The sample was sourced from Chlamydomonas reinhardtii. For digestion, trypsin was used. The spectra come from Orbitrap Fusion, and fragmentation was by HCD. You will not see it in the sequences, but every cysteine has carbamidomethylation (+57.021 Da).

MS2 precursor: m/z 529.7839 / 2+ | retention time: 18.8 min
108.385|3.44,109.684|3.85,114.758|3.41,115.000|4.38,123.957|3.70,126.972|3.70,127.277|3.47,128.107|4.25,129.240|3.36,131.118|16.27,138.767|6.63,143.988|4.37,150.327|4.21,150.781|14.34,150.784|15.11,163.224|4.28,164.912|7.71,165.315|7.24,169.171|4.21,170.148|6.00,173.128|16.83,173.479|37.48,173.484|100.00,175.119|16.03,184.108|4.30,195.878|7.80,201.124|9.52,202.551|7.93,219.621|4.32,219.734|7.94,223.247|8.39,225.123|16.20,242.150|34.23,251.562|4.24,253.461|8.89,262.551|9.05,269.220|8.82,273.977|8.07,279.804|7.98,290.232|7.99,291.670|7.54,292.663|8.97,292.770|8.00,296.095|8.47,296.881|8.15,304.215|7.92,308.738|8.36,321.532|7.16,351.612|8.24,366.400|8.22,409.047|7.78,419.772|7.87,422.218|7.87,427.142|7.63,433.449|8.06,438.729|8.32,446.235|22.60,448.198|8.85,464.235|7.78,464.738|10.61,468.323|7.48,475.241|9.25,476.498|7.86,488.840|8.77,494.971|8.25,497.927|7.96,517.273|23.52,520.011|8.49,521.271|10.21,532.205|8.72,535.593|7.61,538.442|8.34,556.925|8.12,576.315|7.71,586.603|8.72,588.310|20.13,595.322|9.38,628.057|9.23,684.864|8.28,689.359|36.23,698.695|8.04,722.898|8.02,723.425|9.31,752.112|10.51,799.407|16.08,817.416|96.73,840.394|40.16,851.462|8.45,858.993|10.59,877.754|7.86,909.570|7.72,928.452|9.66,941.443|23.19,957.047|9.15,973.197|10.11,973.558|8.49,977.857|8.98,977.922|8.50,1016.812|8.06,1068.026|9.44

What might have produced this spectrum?
#1 LQQTAAAAER, secure, 99%

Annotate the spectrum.
175.119  y1
446.235  y4
517.273  y5
588.310  y6
689.359  y7
817.416  y8
242.150  b2
799.407  y8-H2O
928.452  y9-NH3
464.235  y9-H2O^2
225.123  b2-NH3
595.322  b6-H2O
521.271  parent-NH3^2

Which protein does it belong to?
ARMET C-terminal domain-containing protein (CHLRE_13g570400v5, A0A2K3CZL8), residues 300 to 309.

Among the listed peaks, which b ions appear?
b2.

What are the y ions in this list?
y1, y4, y5, y6, y7 and y8.